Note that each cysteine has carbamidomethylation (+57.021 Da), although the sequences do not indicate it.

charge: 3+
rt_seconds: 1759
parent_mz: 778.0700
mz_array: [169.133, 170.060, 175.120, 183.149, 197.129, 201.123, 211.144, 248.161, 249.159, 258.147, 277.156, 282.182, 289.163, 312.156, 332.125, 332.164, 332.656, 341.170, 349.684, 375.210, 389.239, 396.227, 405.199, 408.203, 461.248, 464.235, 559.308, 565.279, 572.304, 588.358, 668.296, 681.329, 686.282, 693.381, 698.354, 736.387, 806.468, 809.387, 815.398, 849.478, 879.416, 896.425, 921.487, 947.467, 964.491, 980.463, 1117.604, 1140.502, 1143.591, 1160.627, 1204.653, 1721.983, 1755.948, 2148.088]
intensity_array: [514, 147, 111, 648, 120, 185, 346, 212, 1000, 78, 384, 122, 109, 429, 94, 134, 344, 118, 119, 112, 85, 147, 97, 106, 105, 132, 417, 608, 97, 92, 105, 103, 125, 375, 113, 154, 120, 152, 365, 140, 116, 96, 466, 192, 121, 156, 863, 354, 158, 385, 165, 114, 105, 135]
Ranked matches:
- (carb)-LYPIANGNNQSPVDIKTSETK, fairly high
Modifications: carbamylation on the N-terminus
Elemental formula: C100H162N28O36
Calculated monoisotopic mass: 2331.1707 Da
Precursor mass error: +7.5 ppm
Matched intensity: 35%
Protein: Carbonic anhydrase 1 (CA1, P00915)
Protein positions: 20-40
Measured neutral mass: 2331.188 Da
Stretches of unproven order: L1-Q10, P12-V13, S18-E19, T20-K21
Fragment assignments: 1117.604 -> y10 | 565.279 -> y5 | 921.487 -> y8 | 312.156 -> int. PVD | 559.308 -> y10++ | 693.381 -> y6 | 248.161 -> y2 | 1204.653 -> y11 | 396.227 -> int. PIAN | 464.235 -> y4 | 282.182 -> int. PIA | 806.468 -> y7 | 698.354 -> b6-NH3 | 461.248 -> y8++

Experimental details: The analysed material came from Homo sapiens. Recorded for this sample: material: lung tissue; clinical group: adjacent non-tumor lung; method: label-free LC-MS/MS, Q Exactive, basic reversed-phase fractionation; fraction: bRPLC fraction 07. The peptides result from digestion with trypsin. Fragmentation was carried out by HCD.